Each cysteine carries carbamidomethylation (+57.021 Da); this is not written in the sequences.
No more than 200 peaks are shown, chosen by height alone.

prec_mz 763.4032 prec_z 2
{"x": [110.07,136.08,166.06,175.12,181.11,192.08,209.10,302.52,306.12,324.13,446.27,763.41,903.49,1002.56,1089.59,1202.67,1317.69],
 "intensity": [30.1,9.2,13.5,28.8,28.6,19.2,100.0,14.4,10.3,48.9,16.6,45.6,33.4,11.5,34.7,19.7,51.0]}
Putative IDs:
1. AHDLSVTQLDSALR | very strong
Formula: C64H108N20O23; Theoretical neutral mass: 1524.7896 Da; Mass error: +1.5 ppm; Explained intensity: 80%; Cleavages seen: 7 of 13; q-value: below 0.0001; Order taken from the database: A1-H2, T7-D10, S11-L13
Fragment ions:
175.12	y1 +R
446.27	y4 +SAL
903.49	y8
1002.56	y9 +V
1089.59	y10 +S
1202.67	y11 +L
1317.69	y12 +D
209.10	b2 +AH
324.13	b3 +D
306.12	b3-H2O
181.11	a2
110.07	imm(H)

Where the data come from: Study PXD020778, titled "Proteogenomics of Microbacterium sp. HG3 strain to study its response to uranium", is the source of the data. Sample species: Microbacterium sp. Proteins were separated by SDS-PAGE, gel bands were excised and digested with trypsin, and peptides were analysed by nanoLC-MS/MS with a 180-min gradient on a Q Exactive HF. Sample conditions: strain: HG3. The enzyme used for digestion was trypsin. MS/MS acquired on Q Exactive HF.